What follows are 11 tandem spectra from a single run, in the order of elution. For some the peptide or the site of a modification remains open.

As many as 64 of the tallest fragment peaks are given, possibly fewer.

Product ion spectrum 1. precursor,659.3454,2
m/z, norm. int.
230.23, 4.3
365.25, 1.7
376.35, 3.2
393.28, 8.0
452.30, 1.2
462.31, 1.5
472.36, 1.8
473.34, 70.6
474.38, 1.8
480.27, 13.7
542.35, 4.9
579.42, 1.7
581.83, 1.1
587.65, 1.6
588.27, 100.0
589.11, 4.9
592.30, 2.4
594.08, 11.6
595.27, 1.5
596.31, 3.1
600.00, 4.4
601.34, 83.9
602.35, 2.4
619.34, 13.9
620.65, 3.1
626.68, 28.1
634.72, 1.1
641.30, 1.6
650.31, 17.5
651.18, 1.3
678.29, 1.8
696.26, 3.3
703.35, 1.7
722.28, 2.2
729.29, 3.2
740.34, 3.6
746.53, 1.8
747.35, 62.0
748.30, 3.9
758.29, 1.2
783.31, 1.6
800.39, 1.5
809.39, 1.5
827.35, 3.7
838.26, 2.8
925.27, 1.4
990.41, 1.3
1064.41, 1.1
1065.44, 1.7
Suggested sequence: [+229.1629]-YSPTS[+79.9663]PK[+229.1629] (probable, 95%)
Modifications: a TMT 6/10/11-plex tag on the N-terminus, phosphorylation on S5 and a TMT 6/10/11-plex tag on K7
Labelled peaks: 376.35: y1; 393.28: b1; 473.34: y2; 474.38: y2 iso1; 480.27: b2; 542.35: y3-H3PO4; 650.31: parent-H2O²⁺; 740.34: y5-H3PO4; 747.35: b5-H3PO4; 748.30: b5-H3PO4 iso1; 827.35: b5-H2O

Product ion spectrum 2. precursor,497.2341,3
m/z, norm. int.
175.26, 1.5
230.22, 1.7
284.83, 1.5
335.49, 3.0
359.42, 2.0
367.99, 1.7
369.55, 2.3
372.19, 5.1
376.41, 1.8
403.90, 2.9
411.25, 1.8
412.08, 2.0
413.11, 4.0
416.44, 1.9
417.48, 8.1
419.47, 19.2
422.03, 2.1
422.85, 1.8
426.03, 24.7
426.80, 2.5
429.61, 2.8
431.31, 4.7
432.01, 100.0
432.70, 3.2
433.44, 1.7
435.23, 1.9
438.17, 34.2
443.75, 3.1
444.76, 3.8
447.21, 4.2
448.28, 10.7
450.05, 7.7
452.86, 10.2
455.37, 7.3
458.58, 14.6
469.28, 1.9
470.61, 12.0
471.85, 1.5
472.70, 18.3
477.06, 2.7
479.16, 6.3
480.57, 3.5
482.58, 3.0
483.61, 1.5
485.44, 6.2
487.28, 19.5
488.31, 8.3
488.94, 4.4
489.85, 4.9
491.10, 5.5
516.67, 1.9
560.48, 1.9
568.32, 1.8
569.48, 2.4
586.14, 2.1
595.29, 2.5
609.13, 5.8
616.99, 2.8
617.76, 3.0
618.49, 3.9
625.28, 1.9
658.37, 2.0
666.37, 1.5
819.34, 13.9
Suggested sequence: [+229.1629]-RLS[+79.9663]THS[+79.9663]PFR (secure, 99%)
Modifications: a TMT 6/10/11-plex tag on the N-terminus, phosphorylation on S3 and phosphorylation on S6
Labelled peaks: 335.49: b4-H3PO4²⁺; 419.47: y3; 447.21: y7-H3PO4²⁺; 452.86: b5²⁺; 487.28: b6-H3PO4²⁺ or y7-H2O²⁺; 586.14: y4

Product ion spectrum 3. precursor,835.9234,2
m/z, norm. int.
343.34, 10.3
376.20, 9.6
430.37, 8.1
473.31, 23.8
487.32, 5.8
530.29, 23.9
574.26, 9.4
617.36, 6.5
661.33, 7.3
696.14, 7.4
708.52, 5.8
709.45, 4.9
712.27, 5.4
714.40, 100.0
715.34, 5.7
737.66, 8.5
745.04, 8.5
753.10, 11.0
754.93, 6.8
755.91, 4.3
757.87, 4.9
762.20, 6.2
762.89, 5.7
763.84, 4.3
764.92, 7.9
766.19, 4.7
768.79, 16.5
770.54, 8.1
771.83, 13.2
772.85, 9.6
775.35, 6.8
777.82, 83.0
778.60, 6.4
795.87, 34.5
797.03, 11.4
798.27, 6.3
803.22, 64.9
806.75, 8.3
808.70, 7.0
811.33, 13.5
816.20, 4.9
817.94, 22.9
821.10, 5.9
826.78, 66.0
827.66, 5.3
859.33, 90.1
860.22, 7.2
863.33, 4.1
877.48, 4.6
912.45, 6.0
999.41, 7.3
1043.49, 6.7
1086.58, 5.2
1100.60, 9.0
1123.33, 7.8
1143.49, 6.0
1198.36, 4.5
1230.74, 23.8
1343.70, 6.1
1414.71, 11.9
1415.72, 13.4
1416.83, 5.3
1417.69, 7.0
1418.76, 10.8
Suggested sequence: [+229.1629]-LSGSSES[+79.9663]PSGPK[+229.1629] (probable, 95%)
Modifications: a TMT 6/10/11-plex tag on the N-terminus, phosphorylation on S7 and a TMT 6/10/11-plex tag on K12
Labelled peaks: 343.34: b1; 376.20: y1; 430.37: b2; 473.31: y2; 487.32: b3; 530.29: y3; 574.26: b4; 617.36: y4; 661.33: b5; 714.40: y5; 715.34: y5 iso1; 826.78: parent-H2O²⁺; 859.33: b7-H3PO4; 860.22: b7-H3PO4 iso1; 863.33: y6-H2O; 912.45: y7-H3PO4; 999.41: y8-H3PO4; 1043.49: b9-H3PO4; 1086.58: y9-H3PO4; 1100.60: b10-H3PO4; 1143.49: y10-H3PO4; 1198.36: b10

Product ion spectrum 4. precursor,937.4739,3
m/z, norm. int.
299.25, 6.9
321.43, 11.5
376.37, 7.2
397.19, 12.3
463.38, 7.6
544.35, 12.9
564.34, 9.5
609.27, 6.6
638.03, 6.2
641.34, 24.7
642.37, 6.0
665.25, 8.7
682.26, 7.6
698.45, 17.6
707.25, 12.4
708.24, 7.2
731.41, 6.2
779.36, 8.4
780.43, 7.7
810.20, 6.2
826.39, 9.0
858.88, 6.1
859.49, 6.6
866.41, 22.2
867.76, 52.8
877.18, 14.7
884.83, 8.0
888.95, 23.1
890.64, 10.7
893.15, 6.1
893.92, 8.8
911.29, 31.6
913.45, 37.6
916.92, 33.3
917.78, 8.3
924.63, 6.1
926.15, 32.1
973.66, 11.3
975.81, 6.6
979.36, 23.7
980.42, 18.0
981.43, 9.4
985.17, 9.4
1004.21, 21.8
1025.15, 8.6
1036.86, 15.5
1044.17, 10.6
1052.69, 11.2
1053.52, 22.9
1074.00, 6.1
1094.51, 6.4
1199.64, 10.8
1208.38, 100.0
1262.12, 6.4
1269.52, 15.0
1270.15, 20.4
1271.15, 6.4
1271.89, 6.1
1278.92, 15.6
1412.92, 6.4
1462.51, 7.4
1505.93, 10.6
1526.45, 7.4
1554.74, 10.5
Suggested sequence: [+229.1629]-S[+79.9663]PGRPTQGALGEQQDLSNTTSK[+229.1629] (probable, 95%)
Modifications: a TMT 6/10/11-plex tag on the N-terminus, phosphorylation on S1 and a TMT 6/10/11-plex tag on K22
Labelled peaks: 376.37: y1; 397.19: b1; 463.38: y2; 564.34: y3; 609.27: b4-H3PO4; 638.03: b10²⁺; 665.25: y4; 682.26: b12-H3PO4²⁺; 707.25: b4; 708.24: b4 iso1; 779.36: y5; 810.20: b14-H3PO4²⁺; 858.88: b14²⁺; 866.41: y6; 867.76: b15-H3PO4²⁺; 916.92: b15²⁺; 979.36: y7; 980.42: y7 iso1; 1004.21: y17²⁺; 1052.69: y18²⁺; 1094.51: y8

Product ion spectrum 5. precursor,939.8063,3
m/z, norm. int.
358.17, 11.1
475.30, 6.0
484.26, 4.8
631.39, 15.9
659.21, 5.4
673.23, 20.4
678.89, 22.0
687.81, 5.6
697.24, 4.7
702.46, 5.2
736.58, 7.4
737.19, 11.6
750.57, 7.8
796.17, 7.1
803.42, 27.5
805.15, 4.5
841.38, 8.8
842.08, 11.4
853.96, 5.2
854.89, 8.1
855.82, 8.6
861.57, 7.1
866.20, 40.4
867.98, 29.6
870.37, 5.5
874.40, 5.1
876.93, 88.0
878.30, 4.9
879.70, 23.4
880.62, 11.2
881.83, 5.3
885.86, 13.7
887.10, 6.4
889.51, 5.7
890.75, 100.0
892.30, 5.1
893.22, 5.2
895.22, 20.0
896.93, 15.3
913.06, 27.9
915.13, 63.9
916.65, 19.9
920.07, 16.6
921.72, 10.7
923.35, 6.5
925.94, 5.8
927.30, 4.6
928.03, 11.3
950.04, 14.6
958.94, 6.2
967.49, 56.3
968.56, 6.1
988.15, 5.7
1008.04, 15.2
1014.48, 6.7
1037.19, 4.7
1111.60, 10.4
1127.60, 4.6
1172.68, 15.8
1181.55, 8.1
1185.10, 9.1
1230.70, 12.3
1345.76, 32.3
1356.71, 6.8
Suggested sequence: [+229.1629]-QPGYQPPNPHPGPSS[+79.9663]PPAAPASK[+229.1629] (favoured, 80%); else [+229.1629]-QPGYQPPNPHPGPS[+79.9663]SPPAAPASK[+229.1629] (outside chance, 20%)
Labelled peaks (best match): 358.17: b1; 631.39: y4; 673.23: b10²⁺; 687.81: y13-H3PO4²⁺; 702.46: y5; 737.19: y13²⁺; 750.57: b12²⁺; 803.42: b5; 853.96: y15²⁺; 870.37: y7; 876.93: b15-H3PO4²⁺; 958.94: y18-H3PO4²⁺; 967.49: y8; 968.56: y8 iso1; 1008.04: y18²⁺; 1111.60: b8; 1172.68: b22-H3PO4²⁺; 1230.70: y22²⁺; 1345.76: b10

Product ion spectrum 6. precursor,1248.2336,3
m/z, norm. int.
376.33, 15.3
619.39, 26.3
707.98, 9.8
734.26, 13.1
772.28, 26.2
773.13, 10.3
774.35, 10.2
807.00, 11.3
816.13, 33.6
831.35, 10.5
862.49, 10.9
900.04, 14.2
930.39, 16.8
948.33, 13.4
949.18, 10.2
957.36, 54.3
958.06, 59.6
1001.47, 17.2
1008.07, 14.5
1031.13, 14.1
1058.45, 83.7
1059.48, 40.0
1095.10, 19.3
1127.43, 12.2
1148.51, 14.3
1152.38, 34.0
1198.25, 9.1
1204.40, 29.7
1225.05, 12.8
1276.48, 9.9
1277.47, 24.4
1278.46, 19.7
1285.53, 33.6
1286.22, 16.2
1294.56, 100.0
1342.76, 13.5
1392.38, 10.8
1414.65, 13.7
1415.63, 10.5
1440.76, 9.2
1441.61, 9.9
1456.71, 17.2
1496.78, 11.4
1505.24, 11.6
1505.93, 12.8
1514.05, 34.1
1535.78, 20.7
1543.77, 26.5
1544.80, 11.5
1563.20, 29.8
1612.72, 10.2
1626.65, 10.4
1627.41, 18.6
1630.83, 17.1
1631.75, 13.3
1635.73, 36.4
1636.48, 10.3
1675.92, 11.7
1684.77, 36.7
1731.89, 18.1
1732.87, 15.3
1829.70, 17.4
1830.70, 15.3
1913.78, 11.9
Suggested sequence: [+229.1629]-EGETQGVAFEHESPADFQNSQS[+79.9663]PVQDQDK[+229.1629] (probable, 90%); else [+229.1629]-EGETQGVAFEHESPADFQNS[+79.9663]QSPVQDQDK[+229.1629] (outside chance, 10%)
Modifications: a TMT 6/10/11-plex tag on the N-terminus, phosphorylation on S22 and a TMT 6/10/11-plex tag on K29
Labelled peaks (best match): 376.33: y1; 619.39: y3; 707.98: b11²⁺; 734.26: y4; 772.28: b12²⁺; 816.13: b13²⁺; 831.35: b6; 862.49: y5; 900.04: b15²⁺; 930.39: b7; 948.33: b16-H2O²⁺; 957.36: b16²⁺; 1001.47: b8; 1031.13: b17²⁺; 1058.45: y7; 1059.48: y7 iso1; 1095.10: b18²⁺; 1127.43: y8-H3PO4; 1148.51: b9; 1152.38: b19²⁺; 1277.47: b10; 1278.46: b10 iso1; 1294.56: b22-H3PO4²⁺; 1392.38: b24-H3PO4²⁺; 1414.65: b11; 1415.63: b11 iso1; 1440.76: y10; 1441.61: b24²⁺; 1456.71: y23²⁺ or y11-H3PO4; 1505.24: b25²⁺; 1514.05: b26-H3PO4²⁺; 1543.77: b12; 1544.80: b12 iso1; 1612.72: b13-H2O; 1626.65: b27²⁺; 1630.83: b13; 1631.75: b13 iso1; 1731.89: y13-H3PO4; 1732.87: y13-H3PO4 iso1; 1829.70: y13; 1830.70: y13 iso1; 1913.78: b16

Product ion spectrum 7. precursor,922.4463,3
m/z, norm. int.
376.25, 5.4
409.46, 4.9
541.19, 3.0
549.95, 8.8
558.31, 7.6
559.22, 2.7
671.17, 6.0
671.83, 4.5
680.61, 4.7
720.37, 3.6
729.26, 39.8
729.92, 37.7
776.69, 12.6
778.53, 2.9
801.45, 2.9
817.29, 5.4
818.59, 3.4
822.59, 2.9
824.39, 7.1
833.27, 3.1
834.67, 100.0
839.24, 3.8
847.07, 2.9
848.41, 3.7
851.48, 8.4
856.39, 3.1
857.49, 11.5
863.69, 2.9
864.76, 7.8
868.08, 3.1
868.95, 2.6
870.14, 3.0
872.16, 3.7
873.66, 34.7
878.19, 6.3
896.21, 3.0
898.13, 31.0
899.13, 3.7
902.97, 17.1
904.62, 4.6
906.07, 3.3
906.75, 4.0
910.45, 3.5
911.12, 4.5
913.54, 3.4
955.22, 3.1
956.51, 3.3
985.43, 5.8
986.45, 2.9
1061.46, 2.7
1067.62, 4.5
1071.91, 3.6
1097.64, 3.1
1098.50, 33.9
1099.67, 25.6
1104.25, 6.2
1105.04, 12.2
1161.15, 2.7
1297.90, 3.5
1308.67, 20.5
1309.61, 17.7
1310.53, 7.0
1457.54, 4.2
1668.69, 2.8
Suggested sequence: [+229.1629]-QTVPSENIPLPEC[+57.0215]S[+79.9663]SPPSC[+57.0215]K[+229.1629] (uncertain, 55%); else [+229.1629]-QTVPSENIPLPEC[+57.0215]SS[+79.9663]PPSC[+57.0215]K[+229.1629] (uncertain, 45%)
Labelled peaks (best match): 376.25: y1; 549.95: b8²⁺; 558.31: b3; 559.22: b3 iso1; 720.37: y4; 729.26: y10²⁺; 776.69: y11-H2O²⁺; 817.29: y5; 834.67: y12²⁺; 985.43: b7; 986.45: b7 iso1; 1071.91: b17²⁺; 1098.50: b8; 1099.67: b8 iso1; 1308.67: b10; 1309.61: b10 iso1; 1457.54: y10

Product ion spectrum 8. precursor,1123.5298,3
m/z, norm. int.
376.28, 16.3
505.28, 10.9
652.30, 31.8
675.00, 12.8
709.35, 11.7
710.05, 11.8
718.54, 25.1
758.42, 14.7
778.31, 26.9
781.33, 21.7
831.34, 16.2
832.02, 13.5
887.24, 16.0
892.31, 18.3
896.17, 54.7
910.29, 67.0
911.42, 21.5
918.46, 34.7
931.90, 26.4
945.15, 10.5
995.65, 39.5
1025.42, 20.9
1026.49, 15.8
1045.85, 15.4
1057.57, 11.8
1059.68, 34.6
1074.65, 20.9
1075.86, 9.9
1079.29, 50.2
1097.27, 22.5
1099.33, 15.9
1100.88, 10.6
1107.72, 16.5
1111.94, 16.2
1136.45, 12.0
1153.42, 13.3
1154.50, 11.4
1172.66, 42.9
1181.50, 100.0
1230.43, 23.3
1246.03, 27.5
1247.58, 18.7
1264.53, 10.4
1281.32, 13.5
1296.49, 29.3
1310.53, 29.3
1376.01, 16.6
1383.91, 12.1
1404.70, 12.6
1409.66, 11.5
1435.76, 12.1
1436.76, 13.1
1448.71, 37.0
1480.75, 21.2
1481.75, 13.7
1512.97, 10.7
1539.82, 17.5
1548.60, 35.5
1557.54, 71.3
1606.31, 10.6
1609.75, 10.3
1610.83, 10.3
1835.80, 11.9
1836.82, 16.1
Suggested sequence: [+229.1629]-SFGTRPLSSGFS[+79.9663]PEEAQQQDEEFEK[+229.1629] (uncertain, 60%); else [+229.1629]-SFGTRPLSS[+79.9663]GFSPEEAQQQDEEFEK[+229.1629] (outside chance, 20%); else [+229.1629]-SFGTRPLS[+79.9663]SGFSPEEAQQQDEEFEK[+229.1629] (outside chance, 10%); else [+229.1629]-S[+79.9663]FGTRPLSSGFSPEEAQQQDEEFEK[+229.1629] (outside chance, 5%)
Labelled peaks (best match): 376.28: y1; 505.28: y2; 652.30: y3; 718.54: b12-H3PO4²⁺; 758.42: b12-H2O²⁺; 778.31: b5; 781.33: y4; 831.34: b14-H3PO4²⁺; 892.31: y5-H2O; 896.17: b15-H3PO4²⁺; 910.29: y5; 911.42: y5 iso1; 918.46: y13²⁺; 931.90: b16-H3PO4²⁺; 945.15: b15²⁺; 995.65: b17-H3PO4²⁺; 1025.42: y6; 1026.49: y6 iso1; 1057.57: b8-H2O; 1059.68: b18-H3PO4²⁺; 1136.45: y7-NH3; 1153.42: y7; 1154.50: y7 iso1; 1172.66: b19²⁺; 1181.50: b20-H3PO4²⁺; 1230.43: b20²⁺; 1246.03: b21-H3PO4²⁺; 1247.58: y19²⁺; 1264.53: y8-NH3; 1296.49: y20²⁺; 1310.53: b22-H3PO4²⁺; 1383.91: b23-H3PO4²⁺; 1409.66: y9; 1435.76: b12-H3PO4; 1436.76: b12-H3PO4 iso1; 1480.75: y10; 1481.75: y10 iso1; 1609.75: y11; 1610.83: y11 iso1; 1835.80: y13; 1836.82: y13 iso1

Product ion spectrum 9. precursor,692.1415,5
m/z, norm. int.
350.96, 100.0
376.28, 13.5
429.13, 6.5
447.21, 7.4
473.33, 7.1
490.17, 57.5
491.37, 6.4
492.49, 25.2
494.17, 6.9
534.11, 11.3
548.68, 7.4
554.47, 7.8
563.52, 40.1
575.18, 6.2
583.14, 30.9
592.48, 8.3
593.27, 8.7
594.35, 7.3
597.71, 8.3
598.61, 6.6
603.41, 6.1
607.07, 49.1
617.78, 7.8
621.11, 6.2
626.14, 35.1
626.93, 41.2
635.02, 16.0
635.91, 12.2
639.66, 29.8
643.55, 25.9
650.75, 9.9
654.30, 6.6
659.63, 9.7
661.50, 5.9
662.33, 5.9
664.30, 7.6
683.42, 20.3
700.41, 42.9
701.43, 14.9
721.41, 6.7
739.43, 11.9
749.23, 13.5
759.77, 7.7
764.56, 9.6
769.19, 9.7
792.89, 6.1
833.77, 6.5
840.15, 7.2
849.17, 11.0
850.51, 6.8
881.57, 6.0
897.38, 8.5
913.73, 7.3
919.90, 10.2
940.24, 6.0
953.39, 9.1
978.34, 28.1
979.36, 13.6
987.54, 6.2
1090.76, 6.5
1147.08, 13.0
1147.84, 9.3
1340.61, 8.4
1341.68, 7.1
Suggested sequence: [+229.1629]-VEFDEEFSGAPVEGAGEEALT[+79.9663]PSVPINK[+229.1629] (probable, 85%); else [+229.1629]-VEFDEEFSGAPVEGAGEEALTPS[+79.9663]VPINK[+229.1629] (outside chance, 5%)
Modifications: a TMT 6/10/11-plex tag on the N-terminus, phosphorylation on T21 and a TMT 6/10/11-plex tag on K28
Labelled peaks (best match): 350.96: y4²⁺; 376.28: y1; 490.17: y2; 492.49: y7²⁺; 583.14: y8²⁺; 603.41: y3; 626.14: y10-H3PO4²⁺ or b9-H2O²⁺; 683.42: y4-NH3; 700.41: y4; 701.43: y4 iso1; 739.43: y11²⁺; 849.17: b5; 897.38: b15²⁺; 978.34: b6; 979.36: b6 iso1; 1147.08: b20²⁺; 1340.61: b10; 1341.68: b10 iso1

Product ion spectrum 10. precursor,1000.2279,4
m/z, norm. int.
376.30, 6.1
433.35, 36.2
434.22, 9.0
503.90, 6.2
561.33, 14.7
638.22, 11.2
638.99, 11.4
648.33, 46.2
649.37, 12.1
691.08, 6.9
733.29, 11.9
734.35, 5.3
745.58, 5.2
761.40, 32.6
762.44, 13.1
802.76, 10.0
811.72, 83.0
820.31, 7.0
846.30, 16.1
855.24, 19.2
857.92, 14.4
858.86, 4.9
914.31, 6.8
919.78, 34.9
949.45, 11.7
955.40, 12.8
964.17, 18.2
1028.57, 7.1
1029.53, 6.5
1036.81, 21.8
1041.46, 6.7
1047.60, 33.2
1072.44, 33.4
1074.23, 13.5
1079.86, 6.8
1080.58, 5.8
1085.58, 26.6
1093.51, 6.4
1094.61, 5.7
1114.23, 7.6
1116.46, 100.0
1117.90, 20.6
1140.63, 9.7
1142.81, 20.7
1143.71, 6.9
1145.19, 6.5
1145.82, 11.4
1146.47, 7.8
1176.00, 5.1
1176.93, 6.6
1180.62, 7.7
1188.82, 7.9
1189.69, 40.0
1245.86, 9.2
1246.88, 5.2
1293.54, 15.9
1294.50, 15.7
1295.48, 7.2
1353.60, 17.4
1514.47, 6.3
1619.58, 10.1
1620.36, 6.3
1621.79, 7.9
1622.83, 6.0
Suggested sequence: [+229.1629]-FQDLSEGSSISQLSFAEDIS[+79.9663]ADEDDQILSQGK[+229.1629] (secure, 98%)
Modifications: a TMT 6/10/11-plex tag on the N-terminus, phosphorylation on S20 and a TMT 6/10/11-plex tag on K32
Labelled peaks: 376.30: y1; 433.35: y2; 434.22: y2 iso1; 561.33: y3; 648.33: y4; 649.37: y4 iso1; 733.29: b4; 734.35: b4 iso1; 761.40: y5; 762.44: y5 iso1; 811.72: b13²⁺; 820.31: b5; 857.92: y13²⁺; 914.31: y14²⁺; 949.45: b6; 964.17: b16²⁺; 1028.57: b17²⁺; 1036.81: y16²⁺; 1072.44: y17²⁺; 1093.51: b8; 1142.81: b19²⁺; 1145.82: y18²⁺; 1176.93: b20-H3PO4²⁺; 1180.62: b9; 1245.86: y20²⁺; 1293.54: b10; 1294.50: b10 iso1; 1353.60: y22²⁺; 1619.58: b27²⁺; 1621.79: b13; 1622.83: b13 iso1

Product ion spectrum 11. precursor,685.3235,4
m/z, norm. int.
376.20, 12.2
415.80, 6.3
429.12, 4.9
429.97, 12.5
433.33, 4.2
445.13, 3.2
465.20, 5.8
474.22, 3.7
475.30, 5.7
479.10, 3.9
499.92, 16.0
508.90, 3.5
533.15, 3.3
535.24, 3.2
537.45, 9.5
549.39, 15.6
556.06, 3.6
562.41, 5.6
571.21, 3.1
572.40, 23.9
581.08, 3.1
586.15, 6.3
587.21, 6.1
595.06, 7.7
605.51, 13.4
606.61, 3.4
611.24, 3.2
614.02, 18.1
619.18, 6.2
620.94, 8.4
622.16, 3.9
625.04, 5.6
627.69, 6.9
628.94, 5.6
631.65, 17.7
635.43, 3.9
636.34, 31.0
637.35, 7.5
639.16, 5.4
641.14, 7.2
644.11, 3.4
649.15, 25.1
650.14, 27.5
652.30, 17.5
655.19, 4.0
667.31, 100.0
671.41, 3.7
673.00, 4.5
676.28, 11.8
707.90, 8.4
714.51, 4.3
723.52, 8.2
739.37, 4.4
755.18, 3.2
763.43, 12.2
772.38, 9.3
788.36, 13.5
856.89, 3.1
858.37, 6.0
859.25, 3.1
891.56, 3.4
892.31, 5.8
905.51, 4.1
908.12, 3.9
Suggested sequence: [+229.1629]-HTFSGVAS[+79.9663]VESSS[+79.9663]GEAFHVGK[+229.1629] (outside chance, 35%); else [+229.1629]-HTFSGVAS[+79.9663]VESS[+79.9663]SGEAFHVGK[+229.1629] (outside chance, 30%); else [+229.1629]-HTFSGVAS[+79.9663]VES[+79.9663]SSGEAFHVGK[+229.1629] (outside chance, 20%)
Labelled peaks (best match): 376.20: y1; 429.97: b6²⁺; 433.33: y2; 499.92: b8-H3PO4²⁺; 537.45: y8²⁺; 614.02: b10-H3PO4²⁺; 620.94: y9²⁺; 652.30: y4-NH3; 707.90: y11²⁺; 723.52: y12-H3PO4²⁺; 763.43: y12-H2O²⁺ or b19-H2O³⁺; 772.38: y12²⁺; 858.37: b6; 859.25: b6 iso1

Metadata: The material is from Homo sapiens. The study examines how short (3 h) amino acid withdrawal remodels the phosphoproteome of cytosolic and nuclear fractions of HEK293T cells. Fractionated samples from fed and starved cells were combined by TMT labelling, enriched for phosphopeptides and split into high-pH fractions. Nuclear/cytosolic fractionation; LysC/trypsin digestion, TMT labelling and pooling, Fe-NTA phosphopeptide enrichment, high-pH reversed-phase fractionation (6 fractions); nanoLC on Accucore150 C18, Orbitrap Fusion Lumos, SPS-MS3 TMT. The sample: strain: HEK293T; material: cells; extract: phosphopeptide enrichment (Fe-NTA); fraction: 5. Protein cleavage by trypsin. Instrument: Orbitrap Fusion Lumos (fragmentation by CID). MS2 resolution: low (0.5 m/z tolerance).